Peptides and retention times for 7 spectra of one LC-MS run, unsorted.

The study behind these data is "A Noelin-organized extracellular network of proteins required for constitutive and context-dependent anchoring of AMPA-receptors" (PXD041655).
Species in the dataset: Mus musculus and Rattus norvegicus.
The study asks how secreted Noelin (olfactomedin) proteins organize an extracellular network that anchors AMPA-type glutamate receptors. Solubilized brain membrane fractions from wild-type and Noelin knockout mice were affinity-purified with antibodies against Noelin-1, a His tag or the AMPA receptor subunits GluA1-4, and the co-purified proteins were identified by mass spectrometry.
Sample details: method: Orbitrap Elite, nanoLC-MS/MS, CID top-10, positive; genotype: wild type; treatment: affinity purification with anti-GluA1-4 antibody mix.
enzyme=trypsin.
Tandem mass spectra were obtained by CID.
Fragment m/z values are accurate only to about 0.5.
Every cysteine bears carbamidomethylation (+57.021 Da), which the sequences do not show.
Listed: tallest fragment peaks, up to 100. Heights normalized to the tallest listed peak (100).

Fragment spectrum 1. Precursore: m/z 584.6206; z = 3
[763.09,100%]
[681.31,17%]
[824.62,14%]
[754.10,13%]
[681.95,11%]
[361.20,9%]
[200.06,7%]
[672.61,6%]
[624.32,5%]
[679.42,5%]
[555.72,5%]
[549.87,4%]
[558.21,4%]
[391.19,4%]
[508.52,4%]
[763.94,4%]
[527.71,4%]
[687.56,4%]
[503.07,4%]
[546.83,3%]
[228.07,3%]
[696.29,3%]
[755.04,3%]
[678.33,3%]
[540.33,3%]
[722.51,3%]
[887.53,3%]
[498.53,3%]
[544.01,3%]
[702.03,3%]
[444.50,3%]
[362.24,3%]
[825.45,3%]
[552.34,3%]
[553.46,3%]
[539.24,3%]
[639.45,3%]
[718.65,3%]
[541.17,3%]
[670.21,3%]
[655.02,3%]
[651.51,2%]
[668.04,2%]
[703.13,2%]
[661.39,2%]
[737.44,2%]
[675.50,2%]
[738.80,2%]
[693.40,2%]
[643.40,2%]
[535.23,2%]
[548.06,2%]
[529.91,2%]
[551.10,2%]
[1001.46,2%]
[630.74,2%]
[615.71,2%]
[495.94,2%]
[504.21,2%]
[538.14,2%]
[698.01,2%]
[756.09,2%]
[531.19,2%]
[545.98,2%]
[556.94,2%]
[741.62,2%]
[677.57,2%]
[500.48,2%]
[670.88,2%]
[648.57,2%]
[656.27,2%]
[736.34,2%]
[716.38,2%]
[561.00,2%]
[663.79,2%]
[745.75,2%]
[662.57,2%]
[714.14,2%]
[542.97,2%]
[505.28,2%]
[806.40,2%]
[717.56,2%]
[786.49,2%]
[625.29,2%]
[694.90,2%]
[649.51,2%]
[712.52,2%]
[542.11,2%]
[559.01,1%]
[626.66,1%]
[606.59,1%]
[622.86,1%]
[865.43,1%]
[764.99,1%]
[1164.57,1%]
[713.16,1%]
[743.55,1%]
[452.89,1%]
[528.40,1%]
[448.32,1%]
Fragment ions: a2 = 200.06, b2 = 228.07, y2 = 361.20, y2 isotope = 362.24, b3 = 391.19, y10^2 = 624.32, y11^2 = 681.31, b12^2 = 696.29, b6 = 737.44, y12-H2O^2 = 754.10, y12^2 = 763.09, y7 = 887.53
Candidate: NLYNTMKPSNLDWR 98%
Recorded at 52.4 min

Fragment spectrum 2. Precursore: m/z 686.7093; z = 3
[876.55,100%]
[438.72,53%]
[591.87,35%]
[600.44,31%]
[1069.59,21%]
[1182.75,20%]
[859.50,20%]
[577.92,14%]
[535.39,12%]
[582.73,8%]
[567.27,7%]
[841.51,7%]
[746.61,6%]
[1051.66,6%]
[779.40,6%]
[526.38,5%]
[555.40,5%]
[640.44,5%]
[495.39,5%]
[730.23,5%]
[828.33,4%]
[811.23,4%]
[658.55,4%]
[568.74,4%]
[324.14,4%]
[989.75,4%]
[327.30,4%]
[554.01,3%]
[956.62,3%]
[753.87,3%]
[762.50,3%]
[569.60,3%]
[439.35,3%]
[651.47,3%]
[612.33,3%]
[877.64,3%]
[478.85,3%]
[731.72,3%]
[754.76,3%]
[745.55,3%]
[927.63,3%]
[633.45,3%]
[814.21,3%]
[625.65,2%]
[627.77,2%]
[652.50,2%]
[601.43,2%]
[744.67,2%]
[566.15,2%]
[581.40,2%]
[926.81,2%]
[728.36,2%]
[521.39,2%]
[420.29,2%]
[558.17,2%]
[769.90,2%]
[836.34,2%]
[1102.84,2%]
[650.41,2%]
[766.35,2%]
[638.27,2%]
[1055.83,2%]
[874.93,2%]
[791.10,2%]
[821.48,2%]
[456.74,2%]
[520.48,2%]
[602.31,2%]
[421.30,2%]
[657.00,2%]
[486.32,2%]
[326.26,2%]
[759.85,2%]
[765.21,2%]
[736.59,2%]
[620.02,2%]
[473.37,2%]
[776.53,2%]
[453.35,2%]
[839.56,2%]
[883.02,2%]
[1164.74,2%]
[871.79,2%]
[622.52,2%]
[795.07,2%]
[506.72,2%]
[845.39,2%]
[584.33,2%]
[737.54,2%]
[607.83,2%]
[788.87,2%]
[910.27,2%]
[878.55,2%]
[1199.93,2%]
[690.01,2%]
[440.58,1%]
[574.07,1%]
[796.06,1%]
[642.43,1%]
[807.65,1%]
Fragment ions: y3-H2O = 420.29, y7^2 or y3 = 438.72, b8^2 = 478.85, y8^2 = 495.39, b9^2 = 535.39, y4 = 567.27, b10-H2O^2 = 582.73, b10^2 = 591.87, y10^2 = 600.44, b5 = 633.45, b11^2 = 640.44, b6-H2O = 728.36, y6-NH3 = 762.50, y6 = 779.40, b14^2 = 811.23, b7-H2O = 841.51, b7 = 859.50, y7 = 876.55, y7 isotope = 877.64, y8 = 989.75, b9-H2O = 1051.66, b9 = 1069.59, b10 = 1182.75
Candidate: EKMDELLPLIPVLEQYK 99%
Recorded at 73.2 min

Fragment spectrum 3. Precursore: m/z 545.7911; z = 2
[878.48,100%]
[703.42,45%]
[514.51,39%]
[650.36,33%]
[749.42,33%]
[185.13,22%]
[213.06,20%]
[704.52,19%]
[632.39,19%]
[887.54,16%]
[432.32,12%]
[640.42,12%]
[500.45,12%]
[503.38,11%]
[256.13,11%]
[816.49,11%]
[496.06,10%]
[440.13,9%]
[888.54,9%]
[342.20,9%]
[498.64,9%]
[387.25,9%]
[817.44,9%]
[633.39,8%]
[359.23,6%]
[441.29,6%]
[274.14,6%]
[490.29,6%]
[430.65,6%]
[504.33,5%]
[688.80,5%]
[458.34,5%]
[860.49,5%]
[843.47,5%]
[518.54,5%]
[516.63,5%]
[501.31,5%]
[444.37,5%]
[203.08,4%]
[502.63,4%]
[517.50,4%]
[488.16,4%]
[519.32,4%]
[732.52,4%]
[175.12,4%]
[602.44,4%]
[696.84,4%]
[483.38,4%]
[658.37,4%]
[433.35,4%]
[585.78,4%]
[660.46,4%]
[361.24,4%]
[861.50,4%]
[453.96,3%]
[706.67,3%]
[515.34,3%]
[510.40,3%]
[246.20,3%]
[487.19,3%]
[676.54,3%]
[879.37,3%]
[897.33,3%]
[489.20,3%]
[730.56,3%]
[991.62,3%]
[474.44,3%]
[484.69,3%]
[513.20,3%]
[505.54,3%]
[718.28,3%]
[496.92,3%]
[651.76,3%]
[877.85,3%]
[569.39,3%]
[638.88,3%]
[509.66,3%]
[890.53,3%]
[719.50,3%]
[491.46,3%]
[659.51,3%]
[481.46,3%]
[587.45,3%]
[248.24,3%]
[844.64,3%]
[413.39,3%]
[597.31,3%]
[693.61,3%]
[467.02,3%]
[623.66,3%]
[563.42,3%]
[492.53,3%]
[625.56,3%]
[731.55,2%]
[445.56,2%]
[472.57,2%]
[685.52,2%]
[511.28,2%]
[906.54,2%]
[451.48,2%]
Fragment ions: a2 = 185.13, b2 = 213.06, y2 = 248.24, b3 = 342.20, y3 = 361.24, y4 = 490.29, y5-H2O = 632.39, y5-H2O isotope = 633.39, y5 = 650.36, y6 = 749.42, b7 = 843.47, b7 isotope = 844.64, y7-H2O = 860.49, y7 = 878.48, y7 isotope = 879.37, y8 = 991.62
Candidate: VIEVCELTK 99%
Recorded at 43.1 min

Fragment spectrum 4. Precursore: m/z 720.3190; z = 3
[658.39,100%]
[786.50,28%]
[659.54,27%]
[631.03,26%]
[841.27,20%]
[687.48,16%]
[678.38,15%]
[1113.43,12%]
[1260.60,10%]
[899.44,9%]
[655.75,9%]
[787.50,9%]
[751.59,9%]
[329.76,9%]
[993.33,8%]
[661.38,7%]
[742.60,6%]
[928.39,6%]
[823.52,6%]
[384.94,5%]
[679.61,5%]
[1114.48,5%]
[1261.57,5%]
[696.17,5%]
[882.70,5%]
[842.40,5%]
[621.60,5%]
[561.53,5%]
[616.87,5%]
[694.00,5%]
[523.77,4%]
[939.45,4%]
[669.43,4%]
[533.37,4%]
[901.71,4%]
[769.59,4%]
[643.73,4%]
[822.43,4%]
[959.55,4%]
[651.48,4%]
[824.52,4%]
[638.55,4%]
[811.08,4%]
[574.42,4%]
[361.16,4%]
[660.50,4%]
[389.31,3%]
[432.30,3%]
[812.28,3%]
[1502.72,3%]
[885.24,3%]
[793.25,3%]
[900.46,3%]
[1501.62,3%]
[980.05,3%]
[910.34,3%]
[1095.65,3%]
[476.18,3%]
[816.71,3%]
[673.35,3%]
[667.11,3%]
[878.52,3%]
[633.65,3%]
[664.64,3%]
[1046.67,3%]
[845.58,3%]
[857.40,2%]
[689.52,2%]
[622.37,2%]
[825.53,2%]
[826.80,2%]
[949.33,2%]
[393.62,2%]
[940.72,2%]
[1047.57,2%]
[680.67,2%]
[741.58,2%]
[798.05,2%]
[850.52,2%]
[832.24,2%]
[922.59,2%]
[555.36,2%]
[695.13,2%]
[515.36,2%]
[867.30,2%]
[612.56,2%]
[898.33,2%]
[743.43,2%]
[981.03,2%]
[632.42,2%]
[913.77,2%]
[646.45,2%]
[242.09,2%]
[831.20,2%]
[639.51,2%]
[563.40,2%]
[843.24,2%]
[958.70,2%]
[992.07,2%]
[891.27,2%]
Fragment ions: y5^2 = 329.76, y2 = 361.16, y3 = 432.30, b4 = 476.18, b5 = 563.40, b11^2 = 631.03, y5 = 658.39, y5 isotope = 659.54, b6 = 678.38, b12^2 = 687.48, y12^2 = 741.58, b13^2 = 751.59, y6 = 786.50, y6 isotope = 787.50, b7 = 841.27, y7 = 899.44, y7 isotope = 900.46, b8-H2O = 910.34, y15^2 = 922.59, b8 = 928.39, y16^2 = 980.05, y8 = 1046.67, b10 = 1113.43, b10 isotope = 1114.48, b11 = 1260.60, b11 isotope = 1261.57, b13 = 1501.62, b13 isotope = 1502.72
Candidate: LSDCSDYSGQFLQPEAWR 99%
Recorded at 62.4 min

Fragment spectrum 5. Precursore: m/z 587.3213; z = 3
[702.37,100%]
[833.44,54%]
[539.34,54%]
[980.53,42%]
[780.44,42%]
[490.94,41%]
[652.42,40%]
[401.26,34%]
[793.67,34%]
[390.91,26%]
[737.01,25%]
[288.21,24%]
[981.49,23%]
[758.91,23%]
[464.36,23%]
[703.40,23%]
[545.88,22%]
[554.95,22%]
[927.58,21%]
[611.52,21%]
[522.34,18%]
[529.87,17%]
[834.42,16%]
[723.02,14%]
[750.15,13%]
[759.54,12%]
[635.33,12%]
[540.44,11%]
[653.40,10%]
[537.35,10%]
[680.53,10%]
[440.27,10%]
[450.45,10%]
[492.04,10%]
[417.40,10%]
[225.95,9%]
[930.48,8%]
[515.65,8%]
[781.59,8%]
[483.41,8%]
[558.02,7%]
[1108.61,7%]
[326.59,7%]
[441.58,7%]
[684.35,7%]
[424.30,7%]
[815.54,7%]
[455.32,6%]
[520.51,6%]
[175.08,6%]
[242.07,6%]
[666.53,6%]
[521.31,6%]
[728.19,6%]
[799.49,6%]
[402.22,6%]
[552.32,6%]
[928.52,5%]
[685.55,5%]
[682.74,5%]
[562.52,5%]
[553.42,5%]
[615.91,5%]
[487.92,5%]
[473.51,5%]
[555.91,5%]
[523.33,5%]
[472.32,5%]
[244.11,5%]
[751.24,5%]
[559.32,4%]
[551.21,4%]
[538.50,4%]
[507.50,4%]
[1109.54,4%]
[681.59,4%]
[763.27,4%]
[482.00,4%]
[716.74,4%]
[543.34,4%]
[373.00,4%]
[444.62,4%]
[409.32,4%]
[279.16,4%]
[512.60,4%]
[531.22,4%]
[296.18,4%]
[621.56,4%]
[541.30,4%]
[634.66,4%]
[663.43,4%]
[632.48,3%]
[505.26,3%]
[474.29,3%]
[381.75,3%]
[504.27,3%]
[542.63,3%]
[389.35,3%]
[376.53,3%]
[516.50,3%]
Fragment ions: y1 = 175.08, b2 = 244.11, y2 = 288.21, b7^2 = 390.91, y3 = 401.26, y3 isotope = 402.22, y6^2 = 417.40, b4 = 440.27, b8^2 = 464.36, y7^2 = 490.94, b5-NH3 = 522.34, b5-NH3 isotope = 523.33, b9^2 = 529.87, b5 = 539.34, b5 isotope = 540.44, y8-H2O^2 = 545.88, y8^2 = 554.95, y9^2 = 611.52, b6-NH3 = 635.33, b6 = 652.42, b6 isotope = 653.40, b11^2 = 680.53, y5-H2O = 684.35, y5 = 702.37, y5 isotope = 703.40, b12^2 = 737.01, y12-H2O^2 = 750.15, y12^2 = 758.91, b7 = 780.44, b7 isotope = 781.59, b13^2 = 793.67, y6 = 833.44, y6 isotope = 834.42, b8 = 927.58, b8 isotope = 928.52, y7 = 980.53, y7 isotope = 981.49, y8 = 1108.61, y8 isotope = 1109.54
Candidate: DKPVVLQFMDWILR 99%
Recorded at 75.0 min

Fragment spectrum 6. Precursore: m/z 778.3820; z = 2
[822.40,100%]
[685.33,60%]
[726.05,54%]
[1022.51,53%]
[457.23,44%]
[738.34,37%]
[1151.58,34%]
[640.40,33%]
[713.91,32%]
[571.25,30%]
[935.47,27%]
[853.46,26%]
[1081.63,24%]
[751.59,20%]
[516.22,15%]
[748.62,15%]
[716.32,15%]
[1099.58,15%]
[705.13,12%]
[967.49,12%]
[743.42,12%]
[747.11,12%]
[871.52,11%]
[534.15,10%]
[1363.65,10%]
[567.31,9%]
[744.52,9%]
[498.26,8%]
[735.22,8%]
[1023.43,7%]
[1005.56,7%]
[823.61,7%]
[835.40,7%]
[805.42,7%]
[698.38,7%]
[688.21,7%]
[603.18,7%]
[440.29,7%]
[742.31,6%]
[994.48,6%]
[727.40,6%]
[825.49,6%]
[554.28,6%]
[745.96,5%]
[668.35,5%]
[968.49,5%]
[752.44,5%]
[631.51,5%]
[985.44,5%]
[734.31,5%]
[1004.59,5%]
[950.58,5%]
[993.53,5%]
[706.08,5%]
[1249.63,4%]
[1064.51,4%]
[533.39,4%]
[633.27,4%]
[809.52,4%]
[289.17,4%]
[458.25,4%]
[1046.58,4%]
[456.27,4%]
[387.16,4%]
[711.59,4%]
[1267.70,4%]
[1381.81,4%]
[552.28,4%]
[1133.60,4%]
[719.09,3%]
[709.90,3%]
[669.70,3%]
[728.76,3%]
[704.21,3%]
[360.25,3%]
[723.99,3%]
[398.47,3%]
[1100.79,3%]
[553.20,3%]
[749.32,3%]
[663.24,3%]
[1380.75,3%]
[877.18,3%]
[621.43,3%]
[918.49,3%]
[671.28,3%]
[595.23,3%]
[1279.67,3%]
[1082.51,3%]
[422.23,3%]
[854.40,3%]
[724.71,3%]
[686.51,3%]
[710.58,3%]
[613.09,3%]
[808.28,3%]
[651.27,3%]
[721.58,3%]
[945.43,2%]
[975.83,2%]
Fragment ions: y2 = 289.17, y3 = 360.25, b3-H2O = 387.16, y4-NH3 = 440.29, y4 = 457.23, y4 isotope = 458.25, b4-H2O = 516.22, b4 = 534.15, y5-NH3 = 554.28, y10-H2O^2 = 567.31, y5 = 571.25, b5-H2O = 603.18, b5 = 621.43, y11^2 = 640.40, y6-NH3 = 668.35, y6 = 685.33, y6 isotope = 686.51, y12-H2O^2 = 705.13, y12^2 = 713.91, b6-H2O = 716.32, b6 = 734.31, y7-NH3 = 805.42, y7 = 822.40, b7-H2O = 853.46, b7 = 871.52, y8-NH3 = 918.49, y8 = 935.47, b8-H2O = 967.49, b8 = 985.44, y9-H2O = 1004.59, y9-NH3 = 1005.56, y9 = 1022.51, y9 isotope = 1023.43, b9-H2O = 1081.63, b9 = 1099.58, y10-H2O = 1133.60, y10 = 1151.58, b11-H2O = 1249.63, b11 = 1267.70, y11 = 1279.67, b12-H2O = 1363.65
Candidate: EFKESLHNNPANR 99%
Recorded at 24.7 min

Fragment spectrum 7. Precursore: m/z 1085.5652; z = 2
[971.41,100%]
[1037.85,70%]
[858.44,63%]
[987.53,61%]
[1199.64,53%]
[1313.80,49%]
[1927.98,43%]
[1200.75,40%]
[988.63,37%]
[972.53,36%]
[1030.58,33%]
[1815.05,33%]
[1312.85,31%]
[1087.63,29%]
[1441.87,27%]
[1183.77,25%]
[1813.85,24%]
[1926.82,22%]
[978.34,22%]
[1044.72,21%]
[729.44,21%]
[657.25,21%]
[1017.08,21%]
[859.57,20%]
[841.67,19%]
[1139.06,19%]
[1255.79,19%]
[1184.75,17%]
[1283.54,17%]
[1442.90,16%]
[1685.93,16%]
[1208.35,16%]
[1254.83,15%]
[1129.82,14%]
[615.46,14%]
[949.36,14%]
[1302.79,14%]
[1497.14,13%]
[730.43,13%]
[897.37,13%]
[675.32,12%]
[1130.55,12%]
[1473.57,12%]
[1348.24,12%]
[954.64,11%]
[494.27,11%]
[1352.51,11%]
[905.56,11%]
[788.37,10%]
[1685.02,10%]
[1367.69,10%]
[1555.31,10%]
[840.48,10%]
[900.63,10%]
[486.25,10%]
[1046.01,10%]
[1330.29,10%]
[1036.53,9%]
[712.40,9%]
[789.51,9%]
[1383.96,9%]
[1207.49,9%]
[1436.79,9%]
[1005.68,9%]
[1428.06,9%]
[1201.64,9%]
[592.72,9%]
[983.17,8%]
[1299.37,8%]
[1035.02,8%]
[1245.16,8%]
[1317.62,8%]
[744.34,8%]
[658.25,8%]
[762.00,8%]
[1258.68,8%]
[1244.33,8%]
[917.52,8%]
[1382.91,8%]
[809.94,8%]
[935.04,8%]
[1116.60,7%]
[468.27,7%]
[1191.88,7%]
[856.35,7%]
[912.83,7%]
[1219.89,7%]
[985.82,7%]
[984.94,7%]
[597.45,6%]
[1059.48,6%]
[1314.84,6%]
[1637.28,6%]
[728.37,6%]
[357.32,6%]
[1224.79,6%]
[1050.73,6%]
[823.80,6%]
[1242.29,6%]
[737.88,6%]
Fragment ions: y3 = 357.32, y4-H2O = 468.27, y4 = 486.25, b5-H2O = 494.27, y5-H2O = 597.45, y5 = 615.46, b6-H2O = 657.25, b6 = 675.32, y6-NH3 = 712.40, y6 = 729.44, b7 = 788.37, y7-H2O = 840.48, y7 = 858.44, y7 isotope = 859.57, y8 = 971.41, y8 isotope = 972.53, b9 = 987.53, b9 isotope = 988.63, y10 = 1183.77, y10 isotope = 1184.75, b11 = 1199.64, b11 isotope = 1200.75, y11 = 1254.83, b12 = 1312.85, y12 = 1382.91, b13 = 1441.87, b13 isotope = 1442.90, b15 = 1685.02, b16 = 1813.85, b16 isotope = 1815.05, b17 = 1926.82
Candidate: [Gln->pyro-Glu]-QGLETYLQAVILENEELPK 99%
Recorded at 74.8 min